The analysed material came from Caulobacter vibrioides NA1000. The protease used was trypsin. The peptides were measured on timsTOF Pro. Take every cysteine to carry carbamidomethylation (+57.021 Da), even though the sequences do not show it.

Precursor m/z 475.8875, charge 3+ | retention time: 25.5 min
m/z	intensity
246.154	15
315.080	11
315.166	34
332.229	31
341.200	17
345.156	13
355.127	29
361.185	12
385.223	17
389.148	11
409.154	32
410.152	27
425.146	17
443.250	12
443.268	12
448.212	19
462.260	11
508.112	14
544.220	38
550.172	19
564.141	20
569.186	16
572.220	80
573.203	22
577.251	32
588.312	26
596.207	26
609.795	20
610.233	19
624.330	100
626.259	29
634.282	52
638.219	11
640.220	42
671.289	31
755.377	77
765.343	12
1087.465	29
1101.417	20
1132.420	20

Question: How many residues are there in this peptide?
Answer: Number of residues: 11.

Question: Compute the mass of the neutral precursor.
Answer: The value is 1424.641 Da, the product of (m/z − 1.00728) and 3.

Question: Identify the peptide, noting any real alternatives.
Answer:
1. FM(+15.99)NYVMYEGKK (prob. 0.99)

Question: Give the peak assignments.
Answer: internal-EGK (315.17), y3 (332.23), b3-CH4SO (345.16), b3 (409.15), internal-M(+15.99)NY (425.15), y4-H2O (443.27), a4 (544.22), b4 (572.22), y5 (624.33), b5 (671.29), y6 (755.38)